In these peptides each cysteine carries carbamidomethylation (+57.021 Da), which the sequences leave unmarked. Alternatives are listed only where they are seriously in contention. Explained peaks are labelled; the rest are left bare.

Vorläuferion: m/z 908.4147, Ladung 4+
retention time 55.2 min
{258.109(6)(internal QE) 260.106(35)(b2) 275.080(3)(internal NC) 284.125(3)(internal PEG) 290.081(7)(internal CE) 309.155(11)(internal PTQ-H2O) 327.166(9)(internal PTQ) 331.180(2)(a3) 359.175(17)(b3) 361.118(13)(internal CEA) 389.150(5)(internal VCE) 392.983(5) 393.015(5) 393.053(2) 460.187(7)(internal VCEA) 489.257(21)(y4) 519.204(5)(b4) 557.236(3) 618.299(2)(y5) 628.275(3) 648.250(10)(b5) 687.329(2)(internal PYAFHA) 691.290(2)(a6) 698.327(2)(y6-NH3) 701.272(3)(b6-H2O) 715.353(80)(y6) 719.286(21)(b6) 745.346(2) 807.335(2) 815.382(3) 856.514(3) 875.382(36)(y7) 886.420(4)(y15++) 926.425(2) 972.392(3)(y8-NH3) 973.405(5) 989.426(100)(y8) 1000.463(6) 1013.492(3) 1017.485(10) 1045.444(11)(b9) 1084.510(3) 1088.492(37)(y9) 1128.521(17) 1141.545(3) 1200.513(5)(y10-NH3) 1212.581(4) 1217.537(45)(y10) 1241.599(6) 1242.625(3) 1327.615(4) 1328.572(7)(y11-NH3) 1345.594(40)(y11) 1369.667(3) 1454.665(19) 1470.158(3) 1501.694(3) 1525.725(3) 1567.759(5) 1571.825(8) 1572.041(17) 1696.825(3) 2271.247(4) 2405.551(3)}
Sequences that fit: {"CVVCEAPTQPYAFHAQANQLQEVNCPEGWAR": "99%"}
Elemental formula: C156H232N46O49S3
Calculated mass: 3629.6238 Da
Explained intensity: 77%
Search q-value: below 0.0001
Protein match: Collagen IV NC1 domain-containing protein (A0A5K4F2I7)
Position in protein: 1657-1687
Taxon: Schistosoma mansoni
Observed mass: 3629.630 Da

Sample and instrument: Source species: Schistosoma mansoni. Sample conditions: material: esophageal fragment; time: adult, 45 days after mouse infection. Digestion protease: trypsin.